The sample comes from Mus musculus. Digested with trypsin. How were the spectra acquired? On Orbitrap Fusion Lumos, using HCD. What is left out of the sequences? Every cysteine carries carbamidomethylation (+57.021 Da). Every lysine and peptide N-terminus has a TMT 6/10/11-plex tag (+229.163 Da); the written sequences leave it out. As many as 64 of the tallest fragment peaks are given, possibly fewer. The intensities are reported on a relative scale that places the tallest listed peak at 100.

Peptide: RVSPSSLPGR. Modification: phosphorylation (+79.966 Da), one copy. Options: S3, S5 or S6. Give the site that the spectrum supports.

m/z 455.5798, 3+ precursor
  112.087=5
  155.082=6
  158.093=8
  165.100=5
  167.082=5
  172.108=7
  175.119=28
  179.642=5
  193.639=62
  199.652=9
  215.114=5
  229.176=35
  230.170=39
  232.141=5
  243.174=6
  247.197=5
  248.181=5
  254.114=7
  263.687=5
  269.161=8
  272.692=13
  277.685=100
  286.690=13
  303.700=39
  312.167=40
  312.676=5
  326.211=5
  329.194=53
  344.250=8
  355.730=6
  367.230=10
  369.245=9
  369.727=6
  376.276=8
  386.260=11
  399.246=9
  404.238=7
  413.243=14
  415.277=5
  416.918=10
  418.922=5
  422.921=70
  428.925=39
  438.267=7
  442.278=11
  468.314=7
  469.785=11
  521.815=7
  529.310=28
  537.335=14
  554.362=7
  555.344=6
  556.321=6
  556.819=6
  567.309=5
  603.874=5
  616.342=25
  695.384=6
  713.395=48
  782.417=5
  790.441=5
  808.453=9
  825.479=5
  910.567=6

Site assignment: S3 (RVS(ph)PSSLPGR). On the basis of y6 at 616.342 and y7 at 713.395, the site that fits is S3, not S5. The evidence from y5 at 529.310, y6 at 616.342 and y7 at 713.395 fits S3 and not S6.

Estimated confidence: confident, 99%
Marked peaks: b3-H3PO4²⁺ at 277.69, precursor-H3PO4³⁺ at 422.92, b1²⁺ at 193.64, y3 at 329.19, y7 at 713.40, y3-NH3 at 312.17, cleaved tag at 230.17, y1 at 175.12, y5 at 529.31, y6 at 616.34, b6-H3PO4²⁺ at 413.24, y4 at 442.28, b7-H3PO4²⁺ at 469.79, y1-NH3 at 158.09, b2-NH3 at 468.31, b3-H3PO4 at 554.36, y7-H2O at 695.38, b5-H3PO4²⁺ at 369.73, b2²⁺ at 243.17, internal-PG at 155.08, b4-H3PO4²⁺ at 326.21, y3²⁺ at 165.10, y2 at 232.14, y8-H3PO4 at 782.42, imm R-NH3 at 112.09, b6-H3PO4 at 825.48, y2-NH3 at 215.11